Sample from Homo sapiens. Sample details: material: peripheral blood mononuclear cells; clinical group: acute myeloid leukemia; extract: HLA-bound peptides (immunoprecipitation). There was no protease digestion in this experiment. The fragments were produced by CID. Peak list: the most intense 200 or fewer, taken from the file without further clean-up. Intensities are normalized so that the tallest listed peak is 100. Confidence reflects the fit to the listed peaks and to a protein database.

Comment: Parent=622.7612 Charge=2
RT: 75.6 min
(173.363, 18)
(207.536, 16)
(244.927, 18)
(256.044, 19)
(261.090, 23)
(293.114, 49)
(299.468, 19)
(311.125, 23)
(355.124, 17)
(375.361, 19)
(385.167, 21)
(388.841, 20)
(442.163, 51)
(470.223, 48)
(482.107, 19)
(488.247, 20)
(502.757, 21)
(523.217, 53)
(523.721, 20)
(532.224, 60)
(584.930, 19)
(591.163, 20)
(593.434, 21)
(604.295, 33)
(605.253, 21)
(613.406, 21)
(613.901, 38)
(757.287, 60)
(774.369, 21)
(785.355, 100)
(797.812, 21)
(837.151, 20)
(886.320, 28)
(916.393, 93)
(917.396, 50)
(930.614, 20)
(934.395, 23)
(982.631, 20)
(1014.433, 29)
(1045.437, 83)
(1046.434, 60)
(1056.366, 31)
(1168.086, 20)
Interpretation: ETKEPSMMEY (secure, 99%)
Modifications: none
Theoretical neutral mass: 1243.5101 Da
Mass error: -1.8 ppm
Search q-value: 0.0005
Protein's organism: Homo sapiens
Observed mass: 1243.508 Da
Order taken from the database: E1-T2, P5-M7
Identified fragments:
261.09 ME internal
293.11 y2-H2O
311.13 y2
442.16 y3
470.22 b4-H2O
523.22 b9-H2O++
523.72 b9-H2O++ M+1
532.22 b9++
757.29 y6
785.36 b7-H2O
886.32 y7
916.39 b8-H2O
917.40 b8-H2O M+1
934.40 b8
1014.43 y8
1045.44 b9-H2O
1046.43 b9-H2O M+1